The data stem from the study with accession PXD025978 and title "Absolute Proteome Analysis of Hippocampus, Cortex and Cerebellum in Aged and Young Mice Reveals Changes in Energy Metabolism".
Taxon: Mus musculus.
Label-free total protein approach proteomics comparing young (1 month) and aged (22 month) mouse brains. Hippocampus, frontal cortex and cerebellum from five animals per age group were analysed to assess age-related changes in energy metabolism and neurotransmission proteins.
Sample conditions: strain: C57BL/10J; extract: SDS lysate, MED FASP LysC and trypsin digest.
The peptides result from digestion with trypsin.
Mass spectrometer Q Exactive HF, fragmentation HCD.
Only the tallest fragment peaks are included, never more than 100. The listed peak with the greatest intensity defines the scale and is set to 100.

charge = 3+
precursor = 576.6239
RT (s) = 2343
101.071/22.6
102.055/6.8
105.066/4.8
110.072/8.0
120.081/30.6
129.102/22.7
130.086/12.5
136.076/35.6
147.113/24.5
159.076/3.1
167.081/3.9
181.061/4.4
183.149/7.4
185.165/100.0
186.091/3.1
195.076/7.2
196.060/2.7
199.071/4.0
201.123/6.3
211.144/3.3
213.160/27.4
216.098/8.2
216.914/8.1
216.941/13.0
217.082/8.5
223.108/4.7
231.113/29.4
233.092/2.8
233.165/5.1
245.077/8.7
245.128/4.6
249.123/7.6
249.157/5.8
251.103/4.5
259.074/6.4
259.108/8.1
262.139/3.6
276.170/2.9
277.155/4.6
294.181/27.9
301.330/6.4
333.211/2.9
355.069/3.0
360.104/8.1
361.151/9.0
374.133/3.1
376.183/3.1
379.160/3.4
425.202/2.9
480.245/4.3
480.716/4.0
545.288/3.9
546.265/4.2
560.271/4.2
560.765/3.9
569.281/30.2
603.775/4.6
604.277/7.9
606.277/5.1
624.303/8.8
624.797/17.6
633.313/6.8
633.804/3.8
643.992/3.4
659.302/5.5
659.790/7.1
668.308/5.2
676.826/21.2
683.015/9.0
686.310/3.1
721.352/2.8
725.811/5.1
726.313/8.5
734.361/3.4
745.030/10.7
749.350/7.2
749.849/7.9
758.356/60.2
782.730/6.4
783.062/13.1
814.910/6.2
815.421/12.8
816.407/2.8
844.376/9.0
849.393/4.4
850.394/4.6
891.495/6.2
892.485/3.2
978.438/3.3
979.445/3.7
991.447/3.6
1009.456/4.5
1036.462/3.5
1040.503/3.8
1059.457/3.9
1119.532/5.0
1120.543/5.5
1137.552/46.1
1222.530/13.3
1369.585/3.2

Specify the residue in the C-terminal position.
K = lysine.

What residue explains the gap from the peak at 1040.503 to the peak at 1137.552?
The separation is 97.049, consistent with proline (P) at residue mass 97.053.

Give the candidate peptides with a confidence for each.
VIYSQPSTRSEGEFK, probability 0.99

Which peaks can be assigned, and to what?
147.11	y1 +K
294.18	y2 +F
480.25	y4 +GE
1040.50	y9
1137.55	y10 +P
569.28	y10++
633.31	y11++ +Q
676.83	y12++ +S
758.36	y13++ +Y
213.16	b2 +VI
129.10	y1-H2O
130.09	y1-NH3
276.17	y2-H2O
277.16	y2-NH3
560.27	y10-H2O++
560.77	y10-NH3++
624.30	y11-H2O++
624.80	y11-NH3++
668.31	y12-NH3++
749.35	y13-H2O++
749.85	y13-NH3++
185.17	a2
199.07	internal-SE-H2O
216.10	internal-SQ
217.08	internal-SE
223.11	internal-YS-CO
233.09	internal-YS-H2O
251.10	internal-YS
361.15	internal-YSQ-H2O
379.16	internal-YSQ
101.07	immonium Q
102.06	immonium E
120.08	immonium F
136.08	immonium Y

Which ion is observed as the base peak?
The ion a2 accounts for m/z 185.165: the first 2 residues (VI), charge 1+, minus CO.

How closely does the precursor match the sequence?
The m/z should be 576.6248 in theory, so the error is -1.6 ppm.